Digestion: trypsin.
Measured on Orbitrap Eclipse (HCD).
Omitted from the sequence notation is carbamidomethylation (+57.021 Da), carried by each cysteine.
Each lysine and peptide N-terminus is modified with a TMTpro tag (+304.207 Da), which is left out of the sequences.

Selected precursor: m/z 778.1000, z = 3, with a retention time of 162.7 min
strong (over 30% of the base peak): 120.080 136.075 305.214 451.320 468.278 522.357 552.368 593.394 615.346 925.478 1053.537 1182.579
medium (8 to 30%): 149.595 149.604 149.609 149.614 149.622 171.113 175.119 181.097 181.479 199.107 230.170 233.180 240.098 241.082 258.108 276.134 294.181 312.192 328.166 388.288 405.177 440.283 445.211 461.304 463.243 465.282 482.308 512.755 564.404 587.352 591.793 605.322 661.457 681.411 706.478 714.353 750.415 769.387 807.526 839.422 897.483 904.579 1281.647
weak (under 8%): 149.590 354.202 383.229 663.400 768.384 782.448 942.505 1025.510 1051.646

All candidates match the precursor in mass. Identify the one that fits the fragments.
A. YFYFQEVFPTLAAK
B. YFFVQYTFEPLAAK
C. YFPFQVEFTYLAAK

YFYFQEVFPTLAAK (A). b and y ions matched to peaks: 13 for A, 6 for B and 6 for C.

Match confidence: 99%
Peaks accounted for: {"immonium F": 120.080, "y1": 451.320, "b2": 615.346, "b4": 925.478, "y2": 522.357, "y3": 593.394, "b6": 1182.579, "b1": 468.278, "immonium Y": 136.075, "b5": 1053.537, "intact tag": 305.214, "y6": 904.579, "int(PT-18)": 181.097, "a3": 750.415, "int(QE)": 258.108, "int(FQ)": 276.134, "y4": 706.478, "int(PT)": 199.107, "a4": 897.483, "int(PTL-18)": 294.181, "y5": 807.526, "b7": 1281.647, "int(PT-28)": 171.113, "a1": 440.283, "a2": 587.352, "int(PTL)": 312.192, "int(FQE)": 405.177, "int(QE-18)": 240.098, "int(PTLA)": 383.229, "y7": 1051.646}
Another precursor seems to contribute: ANDYANAVLQALSNVPPLR (3+), giving y1 175.119, y4 482.308, b3 605.322, b4 768.384, y7 782.448, b5 839.422